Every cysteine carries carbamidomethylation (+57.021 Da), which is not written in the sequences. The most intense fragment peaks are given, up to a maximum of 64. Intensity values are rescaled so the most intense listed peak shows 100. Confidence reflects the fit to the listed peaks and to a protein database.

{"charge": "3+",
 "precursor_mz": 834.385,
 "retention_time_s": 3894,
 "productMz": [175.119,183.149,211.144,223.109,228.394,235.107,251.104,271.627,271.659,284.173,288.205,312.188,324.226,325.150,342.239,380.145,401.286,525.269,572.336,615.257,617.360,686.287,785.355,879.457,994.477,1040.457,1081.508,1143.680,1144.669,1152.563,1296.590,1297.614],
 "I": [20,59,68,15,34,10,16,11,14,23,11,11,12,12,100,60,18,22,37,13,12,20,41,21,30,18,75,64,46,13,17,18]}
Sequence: AYEHNAVWSFGSASDDFSELLR, probability 99%
Chemical formula: C112H157N29O37
Explained intensity: 36%
Backbone bonds with an ion: 14 of 21
Source protein: Tetratricopeptide repeat family protein (CCNA_00637, A0A0H3C7F7)
Location: 210-231
Species: Caulobacter vibrioides
Residues whose order the peaks leave open: A1-Y2, E3-H4, W8-F10, G11-S12, D16-F17, S18-E19
Matched peaks: y1 at 175.12, b2 at 235.11, b4++ at 251.10, y2 at 288.21, y3 at 401.29, b5 at 615.26, y5 at 617.36, b6 at 686.29, b7 at 785.36, y7 at 879.46, y8 at 994.48, b9-H2O at 1040.46, y9 at 1081.51, y10 at 1152.56, y12 at 1296.59

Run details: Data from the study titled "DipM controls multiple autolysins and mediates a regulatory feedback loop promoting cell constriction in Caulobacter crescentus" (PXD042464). The sample derives from Caulobacter vibrioides. Conditions of this sample: strain: NA1000 derivative; material: cells; extract: anti-FLAG co-immunoprecipitation after formaldehyde crosslinking. Peptides were generated by digestion with trypsin. The instrument in this experiment was Q Exactive Plus; ions were fragmented by HCD.